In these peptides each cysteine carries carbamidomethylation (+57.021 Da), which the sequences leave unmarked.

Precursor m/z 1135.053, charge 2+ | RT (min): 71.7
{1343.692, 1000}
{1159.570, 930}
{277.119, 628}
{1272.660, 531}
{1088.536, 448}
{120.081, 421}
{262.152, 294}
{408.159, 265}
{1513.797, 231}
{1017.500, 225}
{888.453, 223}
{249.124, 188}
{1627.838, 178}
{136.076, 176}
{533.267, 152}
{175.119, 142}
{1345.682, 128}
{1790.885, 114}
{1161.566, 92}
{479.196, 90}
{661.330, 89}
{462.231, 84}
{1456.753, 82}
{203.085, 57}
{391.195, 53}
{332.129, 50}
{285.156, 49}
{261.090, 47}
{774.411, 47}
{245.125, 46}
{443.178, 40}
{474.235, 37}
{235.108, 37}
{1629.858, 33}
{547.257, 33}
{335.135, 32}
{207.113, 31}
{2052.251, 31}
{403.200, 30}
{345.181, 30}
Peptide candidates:
#1 FEMAYNGIAIAAENLQAAESR - very strong, 99%
Chemical formula: C98H153N27O33S; Calculated monoisotopic mass: 2268.0845 Da; Intensity explained: 93%; Bonds covered: 18 of 20; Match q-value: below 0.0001; Protein match: Flagellin (flaB, A0A0B7GXE1); Protein positions: 223-243; Neutral mass: 2268.091 Da; Residues the ladder does not order: F1-E2, G7-I8
Peak assignments: 120.081 is Imm-F | 136.076 is Imm-Y | 175.119 is y(1)+ | 203.085 is int MA | 207.113 is int AY-CO | 235.108 is int AY | 245.125 is y(2)-NH3+ | 249.124 is a(2)+ | 261.090 is int EM | 262.152 is y(2)+ | 277.119 is b(2)+ | 285.156 is int NGI | 332.129 is int EMA | 335.135 is int YNG | 391.195 is y(3)+ | 408.159 is b(3)+ | 462.231 is y(4)+ | 479.196 is b(4)+ | 533.267 is y(5)+ | 661.330 is y(6)+ | 774.411 is y(7)+ | 888.453 is y(8)+ | 1017.500 is y(9)+ | 1088.536 is y(10)+ | 1159.570 is y(11)+ | 1272.660 is y(12)+ | 1343.692 is y(13)+ | 1513.797 is y(15)+ | 1627.838 is y(16)+ | 1790.885 is y(17)+

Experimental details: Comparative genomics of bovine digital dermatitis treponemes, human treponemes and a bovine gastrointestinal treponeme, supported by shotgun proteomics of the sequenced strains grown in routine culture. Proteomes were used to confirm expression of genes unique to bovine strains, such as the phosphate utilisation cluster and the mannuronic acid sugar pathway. The sample was digested using trypsin. The spectra were recorded on Q Exactive.